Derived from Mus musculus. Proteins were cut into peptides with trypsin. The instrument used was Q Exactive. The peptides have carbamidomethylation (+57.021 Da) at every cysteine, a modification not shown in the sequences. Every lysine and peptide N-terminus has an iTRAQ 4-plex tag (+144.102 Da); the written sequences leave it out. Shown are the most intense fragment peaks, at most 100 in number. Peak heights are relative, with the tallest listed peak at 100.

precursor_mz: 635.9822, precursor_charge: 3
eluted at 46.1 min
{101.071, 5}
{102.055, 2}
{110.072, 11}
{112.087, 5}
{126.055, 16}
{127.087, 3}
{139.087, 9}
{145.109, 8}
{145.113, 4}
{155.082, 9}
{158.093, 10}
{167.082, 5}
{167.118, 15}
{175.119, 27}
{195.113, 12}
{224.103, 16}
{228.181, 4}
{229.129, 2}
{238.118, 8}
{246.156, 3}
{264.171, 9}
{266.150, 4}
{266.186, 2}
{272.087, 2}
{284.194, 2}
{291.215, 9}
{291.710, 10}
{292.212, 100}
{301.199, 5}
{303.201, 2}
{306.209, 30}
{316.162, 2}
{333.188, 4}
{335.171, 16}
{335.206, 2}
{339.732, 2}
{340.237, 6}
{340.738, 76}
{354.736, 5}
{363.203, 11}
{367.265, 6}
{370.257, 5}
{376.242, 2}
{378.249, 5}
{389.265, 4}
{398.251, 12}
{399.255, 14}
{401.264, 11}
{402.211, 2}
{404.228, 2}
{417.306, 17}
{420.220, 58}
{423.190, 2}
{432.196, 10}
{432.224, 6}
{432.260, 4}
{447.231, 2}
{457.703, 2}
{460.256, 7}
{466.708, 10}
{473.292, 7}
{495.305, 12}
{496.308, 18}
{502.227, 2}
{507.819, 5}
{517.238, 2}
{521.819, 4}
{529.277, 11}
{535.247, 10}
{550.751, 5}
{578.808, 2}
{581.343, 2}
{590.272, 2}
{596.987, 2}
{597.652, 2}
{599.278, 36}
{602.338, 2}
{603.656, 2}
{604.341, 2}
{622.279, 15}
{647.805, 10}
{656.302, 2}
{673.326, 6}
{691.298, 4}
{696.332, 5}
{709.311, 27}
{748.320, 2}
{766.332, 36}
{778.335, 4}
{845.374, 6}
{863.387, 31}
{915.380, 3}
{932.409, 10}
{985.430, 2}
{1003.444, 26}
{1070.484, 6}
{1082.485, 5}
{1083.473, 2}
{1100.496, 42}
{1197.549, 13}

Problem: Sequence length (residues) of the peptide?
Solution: Residues: 16.

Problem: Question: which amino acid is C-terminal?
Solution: That is arginine (R).

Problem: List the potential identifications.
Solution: KPPPPAS[+79.9663]PGSSDSSAR
Reliability: 0.99

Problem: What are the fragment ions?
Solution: 112.087 = imm(R-NH3), 127.087 = int. PG-CO, 145.109 = cleaved tag, 155.082 = int. PG, 158.093 = y(1)-NH3, 167.118 = int. PP-CO, 175.119 = y(1), 195.113 = int. PP, 229.129 = y(2)-NH3, 246.156 = y(2), 266.150 = int. PPA, 306.209 = b(3)^2+, 316.162 = y(3)-NH3, 333.188 = y(3), 354.736 = b(4)^2+, 363.203 = int. PPPA, 402.211 = y(4)-H2O, 417.306 = b(1), 420.220 = y(4), 423.190 = y(9)-H2O^2+, 432.196 = y(9)^2+, 460.256 = int. PPPPA, 466.708 = y(10)-H3PO4^2+, 473.292 = b(7)-H3PO4^2+, 502.227 = y(11)-H3PO4^2+, 517.238 = y(5)-H2O, 521.819 = b(8)-H3PO4^2+, 535.247 = y(5), 550.751 = y(12)-H3PO4^2+, 599.278 = y(13)-H3PO4^2+, 622.279 = y(6), 647.805 = y(14)-H3PO4^2+, 691.298 = y(7)-H2O, 696.332 = y(15)-H3PO4^2+, 709.311 = y(7), 748.320 = y(8)-H2O, 766.332 = y(8), 845.374 = y(9)-H2O, 863.387 = y(9), 932.409 = y(10)-H3PO4, 1003.444 = y(11)-H3PO4, 1100.496 = y(12)-H3PO4, 1197.549 = y(13)-H3PO4

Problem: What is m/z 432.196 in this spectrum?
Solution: Ion y(9)^2+ is the peak at m/z 432.196: the last 9 residues (PGSSDSSAR), charge 2+.

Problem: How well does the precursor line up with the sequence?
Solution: A theoretical m/z of 635.9818 puts the error at +0.6 ppm.

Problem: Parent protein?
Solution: Microtubule-associated protein 1S (Map1s, Q8C052), residues 678 to 693.